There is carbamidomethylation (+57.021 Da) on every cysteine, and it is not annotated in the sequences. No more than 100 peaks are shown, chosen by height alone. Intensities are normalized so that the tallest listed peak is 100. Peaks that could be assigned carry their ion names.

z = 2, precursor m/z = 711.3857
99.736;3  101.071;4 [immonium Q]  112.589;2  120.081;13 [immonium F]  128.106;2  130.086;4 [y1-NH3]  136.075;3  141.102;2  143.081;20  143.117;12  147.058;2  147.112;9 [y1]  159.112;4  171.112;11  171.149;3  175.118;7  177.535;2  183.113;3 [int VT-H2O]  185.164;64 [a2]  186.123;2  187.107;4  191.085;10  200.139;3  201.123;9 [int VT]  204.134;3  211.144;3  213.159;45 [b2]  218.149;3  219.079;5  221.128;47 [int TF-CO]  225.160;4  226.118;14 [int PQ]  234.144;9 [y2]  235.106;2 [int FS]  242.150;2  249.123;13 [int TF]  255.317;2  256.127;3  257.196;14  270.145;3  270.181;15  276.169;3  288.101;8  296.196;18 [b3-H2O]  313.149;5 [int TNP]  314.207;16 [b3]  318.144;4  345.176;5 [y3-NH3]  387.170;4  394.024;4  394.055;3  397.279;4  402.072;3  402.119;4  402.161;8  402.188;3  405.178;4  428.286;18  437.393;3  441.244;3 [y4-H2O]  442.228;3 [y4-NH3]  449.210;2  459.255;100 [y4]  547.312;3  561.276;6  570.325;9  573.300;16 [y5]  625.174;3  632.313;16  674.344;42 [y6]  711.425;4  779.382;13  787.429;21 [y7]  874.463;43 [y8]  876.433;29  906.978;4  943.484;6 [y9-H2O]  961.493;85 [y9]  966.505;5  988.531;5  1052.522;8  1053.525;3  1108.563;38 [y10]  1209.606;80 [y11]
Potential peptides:
#1 LVTFSSLTNPQSK | 99%
Modified residues: none | Monoisotopic mass: 1420.7562 Da | Mass error: +0.5 ppm | Intensity explained: 68% | Protein: Sec31-related protein (A0A3Q0KVF0) | Position in protein: 628-640 | Organism: Schistosoma mansoni | Precursor neutral mass: 1420.757 Da | Residues whose order the peaks leave open: L1-V2, P10-Q11

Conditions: Sample species: Schistosoma mansoni. Sample details: material: esophageal fragment of adult worm; time: adult, 45 days after mouse infection. Protein digestion was performed with trypsin. The instrument in this experiment was Q Exactive HF.